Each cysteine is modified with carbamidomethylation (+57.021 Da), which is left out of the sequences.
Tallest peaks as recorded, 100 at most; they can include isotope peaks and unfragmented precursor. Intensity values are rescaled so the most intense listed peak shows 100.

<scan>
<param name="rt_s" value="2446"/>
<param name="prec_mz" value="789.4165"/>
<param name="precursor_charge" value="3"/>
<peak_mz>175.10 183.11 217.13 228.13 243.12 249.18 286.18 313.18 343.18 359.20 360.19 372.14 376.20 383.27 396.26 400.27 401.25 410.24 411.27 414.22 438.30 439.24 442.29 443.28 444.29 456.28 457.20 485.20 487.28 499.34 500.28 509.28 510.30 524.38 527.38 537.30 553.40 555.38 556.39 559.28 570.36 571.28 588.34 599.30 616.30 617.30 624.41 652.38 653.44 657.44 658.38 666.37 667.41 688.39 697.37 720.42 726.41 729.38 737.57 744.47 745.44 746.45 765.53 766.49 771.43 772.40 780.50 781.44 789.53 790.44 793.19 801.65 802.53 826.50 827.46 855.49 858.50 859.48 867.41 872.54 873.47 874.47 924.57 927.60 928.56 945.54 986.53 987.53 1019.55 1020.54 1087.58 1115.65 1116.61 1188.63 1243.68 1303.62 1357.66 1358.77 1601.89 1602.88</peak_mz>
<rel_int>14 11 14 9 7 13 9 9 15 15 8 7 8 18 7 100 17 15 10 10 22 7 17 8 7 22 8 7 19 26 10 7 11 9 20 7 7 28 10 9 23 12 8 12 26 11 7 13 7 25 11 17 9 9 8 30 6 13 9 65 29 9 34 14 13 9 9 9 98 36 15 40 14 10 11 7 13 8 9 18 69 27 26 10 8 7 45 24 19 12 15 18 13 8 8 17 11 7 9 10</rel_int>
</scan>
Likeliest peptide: LGGLDVPIPFNQELESSAVPQR (confident)
Formula: C105H168N28O34
Calculated mass: 2365.2278 Da
Precursor mass error: -0.0 ppm
Measured neutral mass: 2365.228 Da
Stretches of unproven order: L1-G3, L4-D5, P9-F10, P20-Q21
Labelled peaks: 175.10 (y1) | 400.27 (y3) | 499.34 (y4) | 570.36 (y5) | 657.44 (y6) | 744.47 (y7) | 873.47 (y8) | 986.53 (y9) | 1115.65 (y10) | 1243.68 (y11) | 1357.66 (y12) | 1601.89 (y14) | 801.65 (y14 2+) | 228.13 (b3) | 456.28 (b5) | 555.38 (b6) | 652.38 (b7) | 765.53 (b8) | 726.41 (y7-H2O) | 438.30 (b5-H2O) | 537.30 (b6-H2O) | 1087.58 (b21-H2O 2+) | 527.38 (a6) | 624.41 (a7) | 383.27 (y3-NH3 or b8 2+) | 401.25 (y3 iso1) | 439.24 (b5-H2O iso1) | 457.20 (b5 iso1) | 500.28 (y4 iso1) | 556.39 (b6 iso1) | 653.44 (b7 iso1) | 658.38 (y6 iso1) | 745.44 (y7 iso1) | 766.49 (b8 iso1) | 874.47 (y8 iso1) | 987.53 (y9 iso1) | 1116.61 (y10 iso1) | 1358.77 (y12 iso1) | 1602.88 (y14 iso1)

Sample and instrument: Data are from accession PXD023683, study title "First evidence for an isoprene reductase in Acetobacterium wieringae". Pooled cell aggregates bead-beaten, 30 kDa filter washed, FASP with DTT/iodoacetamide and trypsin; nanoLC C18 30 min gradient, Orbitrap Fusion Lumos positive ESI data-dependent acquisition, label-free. Sample details: organism: enrichment culture (Acetobacterium wieringae and Comamonas sp.); material: cells; medium: H2/bicarbonate minimal medium; treatment: isoprene; time: 10 days. Digestion: trypsin. Note that the data were acquired on Orbitrap Fusion Lumos with HCD fragmentation. The fragment scans are low resolution (about ±0.5 m/z).